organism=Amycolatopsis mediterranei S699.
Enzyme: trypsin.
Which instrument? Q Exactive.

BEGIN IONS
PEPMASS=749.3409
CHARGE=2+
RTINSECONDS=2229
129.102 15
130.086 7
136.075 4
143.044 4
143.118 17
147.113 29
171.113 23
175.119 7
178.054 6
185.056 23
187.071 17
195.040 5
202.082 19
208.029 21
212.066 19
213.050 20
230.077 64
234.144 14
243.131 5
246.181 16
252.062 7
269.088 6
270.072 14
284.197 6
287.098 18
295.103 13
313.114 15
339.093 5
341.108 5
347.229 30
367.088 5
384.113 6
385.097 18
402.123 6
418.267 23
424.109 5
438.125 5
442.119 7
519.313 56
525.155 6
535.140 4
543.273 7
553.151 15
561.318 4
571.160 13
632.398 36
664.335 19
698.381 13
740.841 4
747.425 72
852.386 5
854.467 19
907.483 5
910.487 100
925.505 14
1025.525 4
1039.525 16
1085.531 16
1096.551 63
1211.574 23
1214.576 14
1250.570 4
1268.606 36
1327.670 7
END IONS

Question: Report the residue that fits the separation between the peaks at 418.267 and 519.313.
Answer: The separation is 101.046, consistent with threonine (T) at residue mass 101.048.

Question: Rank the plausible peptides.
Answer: DNGDGEYDITATVK, 99%

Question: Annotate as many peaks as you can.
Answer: 129.102 y1-H2O; 130.086 y1-NH3; 136.075 imm. Y; 147.113 y1; 187.071 int. GE; 202.082 a2; 212.066 b2-H2O; 213.050 b2-NH3; 230.077 b2; 246.181 y2; 269.088 b3-H2O; 270.072 b3-NH3; 287.098 b3; 347.229 y3; 384.113 b4-H2O; 385.097 b4-NH3; 402.123 b4; 418.267 y4; 442.119 b5-NH3; 519.313 y5; 571.160 b6-NH3; 632.398 y6; 747.425 y7; 910.487 y8; 1039.525 y9; 1096.551 y10; 1211.574 y11; 1268.606 y12